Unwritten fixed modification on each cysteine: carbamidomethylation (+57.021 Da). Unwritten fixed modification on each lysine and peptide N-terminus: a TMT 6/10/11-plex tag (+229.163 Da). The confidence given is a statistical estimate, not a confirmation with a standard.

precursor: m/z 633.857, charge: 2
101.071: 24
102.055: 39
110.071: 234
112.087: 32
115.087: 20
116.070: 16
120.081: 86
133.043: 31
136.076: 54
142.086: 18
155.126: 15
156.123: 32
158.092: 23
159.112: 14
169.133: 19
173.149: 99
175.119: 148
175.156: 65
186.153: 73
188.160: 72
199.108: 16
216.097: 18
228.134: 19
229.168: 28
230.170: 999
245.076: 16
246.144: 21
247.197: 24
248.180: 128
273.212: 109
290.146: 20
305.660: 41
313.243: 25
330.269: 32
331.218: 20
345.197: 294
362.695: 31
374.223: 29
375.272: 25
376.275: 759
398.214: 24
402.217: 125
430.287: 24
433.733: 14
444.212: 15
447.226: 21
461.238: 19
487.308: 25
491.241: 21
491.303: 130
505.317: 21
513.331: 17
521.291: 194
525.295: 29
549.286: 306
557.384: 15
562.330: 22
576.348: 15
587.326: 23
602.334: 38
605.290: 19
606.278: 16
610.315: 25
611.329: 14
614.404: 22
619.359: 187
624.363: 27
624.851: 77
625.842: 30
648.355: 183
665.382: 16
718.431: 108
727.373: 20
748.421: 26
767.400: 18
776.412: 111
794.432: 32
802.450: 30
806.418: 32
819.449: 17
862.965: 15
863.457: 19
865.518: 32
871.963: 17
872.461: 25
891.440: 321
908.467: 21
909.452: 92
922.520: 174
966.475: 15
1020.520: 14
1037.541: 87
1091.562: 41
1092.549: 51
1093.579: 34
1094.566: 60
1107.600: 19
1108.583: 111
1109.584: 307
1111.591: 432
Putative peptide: DGFVQDK
P(correct): 0.99
Share of listed intensity explained: 54%; Backbone bonds with an ion: 6 of 6; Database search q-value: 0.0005; Measured neutral mass: 1265.699 Da; Order taken from the database: none
Fragment assignments: 230.170: cleaved tag, 376.275: y1, 891.440: b6, 549.286: b3, 345.197: b1, 521.291: a3, 619.359: y3, 648.355: b4, 922.520: y6, 491.303: y2, 402.217: b2, 776.412: b5, 718.431: y4, 120.081: F immonium, 624.851: p-H2O++, 602.334: y3-NH3, 374.223: a2, 748.421: a5, 101.071: Q immonium, 228.134: VQ internal

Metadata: The biological source of the sample is Canis lupus. Recorded for this sample: material: serum. Enzymatic digestion was performed using trypsin. Measured on Q Exactive.